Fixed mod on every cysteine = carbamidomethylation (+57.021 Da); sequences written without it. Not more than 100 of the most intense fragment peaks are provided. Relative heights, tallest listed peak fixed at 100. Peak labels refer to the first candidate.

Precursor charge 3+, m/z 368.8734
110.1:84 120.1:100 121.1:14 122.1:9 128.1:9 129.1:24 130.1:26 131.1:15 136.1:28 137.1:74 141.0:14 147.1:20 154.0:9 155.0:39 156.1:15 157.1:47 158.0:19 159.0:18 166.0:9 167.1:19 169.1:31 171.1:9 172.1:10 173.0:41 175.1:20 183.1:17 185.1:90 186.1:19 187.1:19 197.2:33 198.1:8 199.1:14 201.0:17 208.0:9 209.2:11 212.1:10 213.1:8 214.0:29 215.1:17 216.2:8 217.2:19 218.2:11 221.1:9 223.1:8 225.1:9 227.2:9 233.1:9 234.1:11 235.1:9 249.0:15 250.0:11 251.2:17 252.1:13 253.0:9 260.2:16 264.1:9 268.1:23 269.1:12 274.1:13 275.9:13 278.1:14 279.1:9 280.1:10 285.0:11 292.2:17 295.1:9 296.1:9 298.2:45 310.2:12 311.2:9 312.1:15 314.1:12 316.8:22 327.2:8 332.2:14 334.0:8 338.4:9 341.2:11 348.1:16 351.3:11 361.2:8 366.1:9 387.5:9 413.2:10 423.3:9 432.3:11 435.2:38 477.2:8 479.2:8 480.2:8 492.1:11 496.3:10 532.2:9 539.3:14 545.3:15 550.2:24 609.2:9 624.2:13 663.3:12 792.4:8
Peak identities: 185.1 -> y1 +R(+10), 298.2 -> y2 +L, 435.2 -> y3 +H, 550.2 -> y4 +D, 275.9 -> y4^2+, 663.3 -> y5 +L, 332.2 -> y5^2+, 792.4 -> y6 +E, 432.3 -> y7^2+ +A, 496.3 -> y8^2+ +Q, 278.1 -> b5^2+, 110.1 -> H immonium
Interpretation: LQAELDHLR(+10)
P(correct): 99%
Formula: C41[13C]6H79N11[15N]4O15
Theoretical neutral mass: 1103.5963 Da
Protein: Genetic suppressor element 1 (GSE1, Q14687)
Protein's organism: Homo sapiens
Residues whose order the peaks leave open: none

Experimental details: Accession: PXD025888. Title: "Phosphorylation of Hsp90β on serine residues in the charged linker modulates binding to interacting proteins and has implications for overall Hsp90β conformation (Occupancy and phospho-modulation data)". Organism(s): Homo sapiens. Instrument used: Orbitrap Fusion. Fragments were measured at unit resolution, so match them within 0.5 m/z.